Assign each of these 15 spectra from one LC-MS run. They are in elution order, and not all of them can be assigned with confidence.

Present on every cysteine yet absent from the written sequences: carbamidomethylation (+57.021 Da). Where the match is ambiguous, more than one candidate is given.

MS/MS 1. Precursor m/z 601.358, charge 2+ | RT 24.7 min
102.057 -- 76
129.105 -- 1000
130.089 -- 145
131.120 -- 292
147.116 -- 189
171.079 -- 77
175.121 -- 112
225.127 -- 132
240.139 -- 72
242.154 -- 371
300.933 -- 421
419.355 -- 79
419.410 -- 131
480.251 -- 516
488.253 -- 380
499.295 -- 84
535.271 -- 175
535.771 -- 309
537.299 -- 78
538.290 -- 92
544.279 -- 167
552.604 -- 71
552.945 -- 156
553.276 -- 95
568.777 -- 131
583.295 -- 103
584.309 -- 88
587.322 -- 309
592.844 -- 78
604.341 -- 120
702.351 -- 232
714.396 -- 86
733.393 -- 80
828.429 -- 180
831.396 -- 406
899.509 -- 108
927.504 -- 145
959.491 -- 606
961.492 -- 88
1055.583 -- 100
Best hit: unknown
Neutral mass: 1200.701 Da

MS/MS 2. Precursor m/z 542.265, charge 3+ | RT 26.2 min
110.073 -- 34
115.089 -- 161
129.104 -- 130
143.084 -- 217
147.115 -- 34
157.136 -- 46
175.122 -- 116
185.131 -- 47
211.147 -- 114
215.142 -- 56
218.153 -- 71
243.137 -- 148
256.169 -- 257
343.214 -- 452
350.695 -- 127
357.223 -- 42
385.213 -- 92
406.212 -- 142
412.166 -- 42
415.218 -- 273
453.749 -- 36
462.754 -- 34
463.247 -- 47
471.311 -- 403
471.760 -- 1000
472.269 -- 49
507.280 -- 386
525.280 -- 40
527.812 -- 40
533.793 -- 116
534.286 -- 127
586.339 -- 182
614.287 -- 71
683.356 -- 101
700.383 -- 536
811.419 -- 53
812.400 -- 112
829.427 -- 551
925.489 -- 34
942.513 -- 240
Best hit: no peptide assigned
Neutral mass: 1623.773 Da

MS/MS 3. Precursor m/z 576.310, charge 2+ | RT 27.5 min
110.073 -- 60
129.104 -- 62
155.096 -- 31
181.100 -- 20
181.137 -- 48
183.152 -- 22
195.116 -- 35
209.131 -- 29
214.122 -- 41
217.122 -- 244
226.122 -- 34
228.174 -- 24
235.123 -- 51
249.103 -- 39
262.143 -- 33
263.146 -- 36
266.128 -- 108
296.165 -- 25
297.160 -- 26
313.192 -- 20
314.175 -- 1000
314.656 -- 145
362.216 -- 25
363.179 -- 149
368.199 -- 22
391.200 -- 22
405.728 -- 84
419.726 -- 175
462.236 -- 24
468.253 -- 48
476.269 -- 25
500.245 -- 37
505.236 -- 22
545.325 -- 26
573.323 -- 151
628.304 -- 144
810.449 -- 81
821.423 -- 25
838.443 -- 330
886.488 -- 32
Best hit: none found
Neutral mass: 1150.605 Da

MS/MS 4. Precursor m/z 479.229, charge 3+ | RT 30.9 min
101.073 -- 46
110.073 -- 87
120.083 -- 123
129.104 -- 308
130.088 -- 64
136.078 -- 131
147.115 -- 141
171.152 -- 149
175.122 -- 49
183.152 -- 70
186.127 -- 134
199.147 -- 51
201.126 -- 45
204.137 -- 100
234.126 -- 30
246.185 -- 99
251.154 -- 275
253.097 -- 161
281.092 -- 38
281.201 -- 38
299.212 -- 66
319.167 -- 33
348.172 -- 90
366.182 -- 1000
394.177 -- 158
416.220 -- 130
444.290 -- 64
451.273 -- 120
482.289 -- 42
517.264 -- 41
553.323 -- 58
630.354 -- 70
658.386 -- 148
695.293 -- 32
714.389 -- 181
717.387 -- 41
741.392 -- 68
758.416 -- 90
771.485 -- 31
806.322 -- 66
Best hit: unidentified
Neutral mass: 1434.665 Da

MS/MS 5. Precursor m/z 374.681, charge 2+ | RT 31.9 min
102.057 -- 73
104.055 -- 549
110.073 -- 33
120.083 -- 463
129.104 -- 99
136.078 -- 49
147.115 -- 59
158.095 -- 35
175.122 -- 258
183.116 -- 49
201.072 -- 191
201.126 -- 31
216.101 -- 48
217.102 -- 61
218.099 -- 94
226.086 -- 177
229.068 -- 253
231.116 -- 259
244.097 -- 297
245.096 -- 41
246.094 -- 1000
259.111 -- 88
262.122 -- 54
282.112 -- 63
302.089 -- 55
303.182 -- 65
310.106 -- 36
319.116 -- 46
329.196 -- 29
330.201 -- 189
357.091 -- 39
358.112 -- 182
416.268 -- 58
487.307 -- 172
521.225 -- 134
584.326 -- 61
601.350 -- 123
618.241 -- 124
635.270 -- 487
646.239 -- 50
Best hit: unidentified
Neutral mass: 747.347 Da

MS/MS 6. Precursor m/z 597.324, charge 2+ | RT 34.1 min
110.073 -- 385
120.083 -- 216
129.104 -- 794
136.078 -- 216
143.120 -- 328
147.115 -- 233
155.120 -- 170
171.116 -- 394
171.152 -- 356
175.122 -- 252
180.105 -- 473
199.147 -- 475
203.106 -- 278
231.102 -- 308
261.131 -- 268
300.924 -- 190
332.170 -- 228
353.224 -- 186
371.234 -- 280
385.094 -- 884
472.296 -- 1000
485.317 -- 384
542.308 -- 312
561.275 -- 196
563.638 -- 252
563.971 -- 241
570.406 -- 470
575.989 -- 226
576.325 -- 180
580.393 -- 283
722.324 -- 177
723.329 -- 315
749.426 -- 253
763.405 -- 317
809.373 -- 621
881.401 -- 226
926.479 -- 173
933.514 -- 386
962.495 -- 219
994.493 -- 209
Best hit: unidentified
Neutral mass: 1192.633 Da

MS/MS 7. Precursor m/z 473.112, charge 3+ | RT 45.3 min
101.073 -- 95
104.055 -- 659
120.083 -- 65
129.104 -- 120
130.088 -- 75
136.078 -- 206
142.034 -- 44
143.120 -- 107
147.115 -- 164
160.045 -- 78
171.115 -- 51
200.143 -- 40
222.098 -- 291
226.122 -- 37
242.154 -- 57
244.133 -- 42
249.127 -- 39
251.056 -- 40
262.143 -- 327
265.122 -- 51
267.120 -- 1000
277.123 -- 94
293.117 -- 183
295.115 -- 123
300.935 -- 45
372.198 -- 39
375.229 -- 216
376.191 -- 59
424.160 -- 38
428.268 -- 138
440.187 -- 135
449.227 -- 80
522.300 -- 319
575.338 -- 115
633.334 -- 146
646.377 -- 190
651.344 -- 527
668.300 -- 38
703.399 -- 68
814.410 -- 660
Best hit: unidentified
Neutral mass: 1416.314 Da

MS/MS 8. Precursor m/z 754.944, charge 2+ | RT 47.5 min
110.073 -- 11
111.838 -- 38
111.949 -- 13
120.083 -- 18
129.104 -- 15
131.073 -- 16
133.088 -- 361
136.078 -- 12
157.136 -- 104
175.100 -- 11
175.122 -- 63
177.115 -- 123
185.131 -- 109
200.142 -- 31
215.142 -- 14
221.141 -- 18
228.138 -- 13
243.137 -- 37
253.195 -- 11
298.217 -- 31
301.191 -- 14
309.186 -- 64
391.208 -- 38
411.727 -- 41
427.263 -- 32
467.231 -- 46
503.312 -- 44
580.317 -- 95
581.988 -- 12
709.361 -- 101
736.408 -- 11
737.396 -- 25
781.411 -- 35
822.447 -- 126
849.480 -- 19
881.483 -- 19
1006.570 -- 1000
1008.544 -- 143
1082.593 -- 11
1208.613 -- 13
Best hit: not identified
Neutral mass: 1507.873 Da

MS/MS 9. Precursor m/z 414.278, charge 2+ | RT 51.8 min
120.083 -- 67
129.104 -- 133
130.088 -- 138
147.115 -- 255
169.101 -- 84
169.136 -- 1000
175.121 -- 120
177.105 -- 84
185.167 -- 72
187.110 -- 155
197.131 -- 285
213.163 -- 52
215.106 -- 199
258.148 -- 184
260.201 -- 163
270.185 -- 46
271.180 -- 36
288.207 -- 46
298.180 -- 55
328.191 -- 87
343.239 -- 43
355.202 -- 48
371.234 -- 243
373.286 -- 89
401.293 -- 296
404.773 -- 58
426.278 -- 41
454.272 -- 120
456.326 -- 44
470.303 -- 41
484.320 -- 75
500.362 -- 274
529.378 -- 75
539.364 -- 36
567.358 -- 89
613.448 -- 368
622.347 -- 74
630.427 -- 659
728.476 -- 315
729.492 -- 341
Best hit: VDLVILR - very likely
Neutral mass: 826.541 Da
Order not shown by the fragments: none
Matched peaks:
y1	175.121
a2	187.110
b2	215.106
y2-NH3	271.180
y2	288.207
b3	328.191
y3	401.293
y4	500.362
y5	613.448
y6	728.476

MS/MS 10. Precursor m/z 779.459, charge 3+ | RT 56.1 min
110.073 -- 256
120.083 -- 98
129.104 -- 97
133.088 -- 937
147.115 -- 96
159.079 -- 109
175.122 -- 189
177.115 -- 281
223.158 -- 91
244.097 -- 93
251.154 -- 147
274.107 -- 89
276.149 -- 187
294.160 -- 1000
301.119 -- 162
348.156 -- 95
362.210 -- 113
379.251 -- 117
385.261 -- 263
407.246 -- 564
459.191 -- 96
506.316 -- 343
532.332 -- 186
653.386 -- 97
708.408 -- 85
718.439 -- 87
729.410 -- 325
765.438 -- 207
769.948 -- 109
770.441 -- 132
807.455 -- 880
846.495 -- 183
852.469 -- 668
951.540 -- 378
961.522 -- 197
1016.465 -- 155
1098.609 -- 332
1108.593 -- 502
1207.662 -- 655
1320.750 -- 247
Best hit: [Gln->pyro-Glu]-QLRLTKGVHIVFDQSVFPLR - near certain
Neutral mass: 2335.355 Da
Order not shown by the fragments: Q1-K6, G7-V8, S15-V16, P18-L19
Matched peaks:
immonium H	110.073
immonium F	120.083
y1	175.122
internal-GVH	294.160
y3	385.261
internal-GVHI	407.246
y4	532.332
y6	718.439
y12²⁺	729.410
y14²⁺	807.455
y7	846.495
y8	961.522
y9	1108.593
y10	1207.662
y11	1320.750
Probably mixed in: SADGQFVSGGSILYR (2+, m/z 778.90): b2 159.079, b3 274.107, b5 459.191, y7 765.438, y8 852.469, y9 951.540, y10 1098.609

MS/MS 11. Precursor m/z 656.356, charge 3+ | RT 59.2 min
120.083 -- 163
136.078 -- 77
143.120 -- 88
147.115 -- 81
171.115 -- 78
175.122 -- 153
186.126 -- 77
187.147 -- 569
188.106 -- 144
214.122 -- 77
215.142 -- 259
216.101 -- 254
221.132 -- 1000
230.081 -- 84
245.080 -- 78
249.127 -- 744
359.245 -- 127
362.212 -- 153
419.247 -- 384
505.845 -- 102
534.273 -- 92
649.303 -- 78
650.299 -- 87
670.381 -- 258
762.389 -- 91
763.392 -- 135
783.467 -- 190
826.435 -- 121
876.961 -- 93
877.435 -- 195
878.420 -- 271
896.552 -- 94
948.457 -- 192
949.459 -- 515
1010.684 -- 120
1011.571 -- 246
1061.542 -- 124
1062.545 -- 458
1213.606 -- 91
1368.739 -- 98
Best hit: no reliable match
Neutral mass: 1966.046 Da

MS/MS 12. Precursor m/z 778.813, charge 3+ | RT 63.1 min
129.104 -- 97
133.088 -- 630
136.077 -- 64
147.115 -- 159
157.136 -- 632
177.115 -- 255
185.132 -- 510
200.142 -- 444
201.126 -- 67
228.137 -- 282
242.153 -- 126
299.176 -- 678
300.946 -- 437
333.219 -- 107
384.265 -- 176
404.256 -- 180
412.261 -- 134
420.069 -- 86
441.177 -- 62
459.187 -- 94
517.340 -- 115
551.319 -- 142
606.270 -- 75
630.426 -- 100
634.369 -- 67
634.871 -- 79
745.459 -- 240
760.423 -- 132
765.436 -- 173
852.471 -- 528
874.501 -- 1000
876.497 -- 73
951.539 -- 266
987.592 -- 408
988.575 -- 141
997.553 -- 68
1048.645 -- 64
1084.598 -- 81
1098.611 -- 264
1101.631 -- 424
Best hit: not identified
Neutral mass: 2333.417 Da

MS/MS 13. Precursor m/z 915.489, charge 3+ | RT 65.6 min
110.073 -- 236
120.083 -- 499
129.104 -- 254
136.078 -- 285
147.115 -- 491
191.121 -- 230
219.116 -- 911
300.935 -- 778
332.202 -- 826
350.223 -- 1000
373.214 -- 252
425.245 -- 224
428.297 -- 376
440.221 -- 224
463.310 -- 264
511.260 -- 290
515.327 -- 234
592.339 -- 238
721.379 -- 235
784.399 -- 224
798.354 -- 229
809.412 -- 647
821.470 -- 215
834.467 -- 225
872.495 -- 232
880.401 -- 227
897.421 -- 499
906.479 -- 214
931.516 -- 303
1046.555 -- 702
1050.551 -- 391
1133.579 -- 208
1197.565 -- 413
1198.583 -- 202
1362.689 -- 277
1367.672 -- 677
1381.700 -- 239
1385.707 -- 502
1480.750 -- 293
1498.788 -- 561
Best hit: unidentified
Neutral mass: 2743.445 Da

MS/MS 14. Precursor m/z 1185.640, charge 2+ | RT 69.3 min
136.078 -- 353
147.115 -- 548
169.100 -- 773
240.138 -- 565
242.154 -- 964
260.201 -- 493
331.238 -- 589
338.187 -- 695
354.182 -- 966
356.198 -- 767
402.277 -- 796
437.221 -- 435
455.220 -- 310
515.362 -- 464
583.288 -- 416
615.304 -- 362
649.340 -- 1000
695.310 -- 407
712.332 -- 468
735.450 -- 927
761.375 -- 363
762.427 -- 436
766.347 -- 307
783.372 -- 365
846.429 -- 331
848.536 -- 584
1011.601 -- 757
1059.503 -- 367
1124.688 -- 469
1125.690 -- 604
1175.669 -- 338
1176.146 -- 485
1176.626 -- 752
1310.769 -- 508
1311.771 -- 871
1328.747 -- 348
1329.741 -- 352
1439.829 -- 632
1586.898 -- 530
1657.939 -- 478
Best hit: unassigned
Neutral mass: 2369.265 Da

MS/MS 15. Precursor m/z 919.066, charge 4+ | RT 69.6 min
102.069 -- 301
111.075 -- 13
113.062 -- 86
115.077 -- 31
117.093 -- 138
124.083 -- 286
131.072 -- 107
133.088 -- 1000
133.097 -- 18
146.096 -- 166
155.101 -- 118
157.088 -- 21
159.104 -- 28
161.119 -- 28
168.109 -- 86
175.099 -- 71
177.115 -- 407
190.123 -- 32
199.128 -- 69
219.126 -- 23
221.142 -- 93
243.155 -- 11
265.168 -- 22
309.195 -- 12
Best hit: none found
Neutral mass: 3672.235 Da

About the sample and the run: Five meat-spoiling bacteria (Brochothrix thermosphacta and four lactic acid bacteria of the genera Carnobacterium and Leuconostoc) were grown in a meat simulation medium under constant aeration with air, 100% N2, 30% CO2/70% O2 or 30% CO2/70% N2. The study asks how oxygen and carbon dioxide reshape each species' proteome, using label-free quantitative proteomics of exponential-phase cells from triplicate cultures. Conditions of this sample: material: bacterial cells; medium: meat simulation medium; time: exponential growth phase. Proteolytic enzyme: trypsin. Recorded with HCD fragmentation (instrument: Q Exactive HF-X).